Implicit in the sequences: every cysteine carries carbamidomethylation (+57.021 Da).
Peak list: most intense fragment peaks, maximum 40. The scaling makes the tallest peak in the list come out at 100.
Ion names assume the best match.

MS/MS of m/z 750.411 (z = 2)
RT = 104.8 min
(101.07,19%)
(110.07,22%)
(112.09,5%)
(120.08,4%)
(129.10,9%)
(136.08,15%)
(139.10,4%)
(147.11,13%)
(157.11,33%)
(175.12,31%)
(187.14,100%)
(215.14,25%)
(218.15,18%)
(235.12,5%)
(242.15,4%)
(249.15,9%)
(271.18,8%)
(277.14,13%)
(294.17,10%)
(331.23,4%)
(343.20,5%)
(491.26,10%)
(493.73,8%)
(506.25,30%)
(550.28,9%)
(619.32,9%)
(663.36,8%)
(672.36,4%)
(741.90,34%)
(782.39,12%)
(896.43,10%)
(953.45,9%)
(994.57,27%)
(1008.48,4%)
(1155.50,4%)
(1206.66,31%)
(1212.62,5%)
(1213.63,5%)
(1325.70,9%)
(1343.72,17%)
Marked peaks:
- y1 +R, 175.12
- y8, 994.57
- y10 +PD, 1206.66
- y11 +H, 1343.72
- y11 2+, 672.36
- b2 +RH, 294.17
- b4 +PD, 506.25
- b8 2+, 493.73
- b9 2+ +L, 550.28
- b10 +L, 1212.62
- b11 +L, 1325.70
- b11 2+, 663.36
- y1-H2O, 157.11
- y2-NH3, 271.18
- b2-NH3, 277.14
- precursor-NH3 2+, 741.90
- internal HP, 235.12
- imm H, 110.07
- imm R-NH3, 112.09
- imm Y, 136.08
Call: RHPDYSVMLLLR (confident, 99%)
Modified residues: none
Monoisotopic mass: 1498.8079 Da
Matched intensity: 54%
Backbone bonds with an ion: 7 of 11
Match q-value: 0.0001
Observed mass: 1498.807 Da

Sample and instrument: Sample species: Macaca mulatta. Digestion of the proteins employed trypsin. Note that the data were acquired on Q Exactive with HCD fragmentation.